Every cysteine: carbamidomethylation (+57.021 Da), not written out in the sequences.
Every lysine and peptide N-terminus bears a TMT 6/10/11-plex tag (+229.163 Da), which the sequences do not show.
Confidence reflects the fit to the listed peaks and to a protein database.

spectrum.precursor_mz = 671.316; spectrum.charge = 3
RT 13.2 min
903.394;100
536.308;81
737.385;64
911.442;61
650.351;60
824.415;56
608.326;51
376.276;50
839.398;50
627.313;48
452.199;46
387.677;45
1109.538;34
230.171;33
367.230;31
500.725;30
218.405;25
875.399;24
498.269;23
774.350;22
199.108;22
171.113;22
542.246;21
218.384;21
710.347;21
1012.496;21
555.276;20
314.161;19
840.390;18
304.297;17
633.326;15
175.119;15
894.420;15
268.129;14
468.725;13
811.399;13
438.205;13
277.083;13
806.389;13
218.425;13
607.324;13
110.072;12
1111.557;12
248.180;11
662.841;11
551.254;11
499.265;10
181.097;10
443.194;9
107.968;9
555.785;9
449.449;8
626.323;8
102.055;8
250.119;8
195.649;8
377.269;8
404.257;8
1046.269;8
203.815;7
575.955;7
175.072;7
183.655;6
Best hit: HMEM(+15.99)EPTSSSNCK (prob. 99%)
Calculated mass: 2010.9215 Da
Backbone bonds with an ion: 12 of 12
Protein: CWF19 like cell cycle control factor 2 (Cwf19l2, A0ABK0M071)
Location: 346-358
Protein's organism: Rattus norvegicus
Observed mass: 2010.926 Da
Identified fragments: 102.055 imm E | 110.072 imm H | 171.113 internal-PT-CO | 175.072 internal-SS | 181.097 internal-PT-H2O | 199.108 internal-PT | 230.171 cleaved tag | 277.083 internal-EM(+15.99) | 314.161 b(3)++ | 367.230 b(1) | 376.276 y(1) | 387.677 b(4)++ | 443.194 b(5)-H2O++ | 452.199 b(5)++ | 498.269 b(2) | 500.725 b(6)++ | 536.308 y(2) | 542.246 b(7)-H2O++ | 551.254 b(7)++ | 555.276 y(8)++ | 627.313 b(3) | 633.326 y(3)-NH3 | 650.351 y(3) | 710.347 b(4)-CH4SO | 737.385 y(4) | 774.350 b(4) | 824.415 y(5) | 839.398 b(5)-CH4SO | 875.399 a(5) | 894.420 y(6)-NH3 | 903.394 b(5) | 911.442 y(6) | 1012.496 y(7) | 1109.538 y(8)

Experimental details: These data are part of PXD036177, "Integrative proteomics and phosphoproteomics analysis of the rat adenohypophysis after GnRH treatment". The sample was prepared from Rattus norvegicus. Digestion was done with trypsin. Acquired on Q Exactive HF with HCD.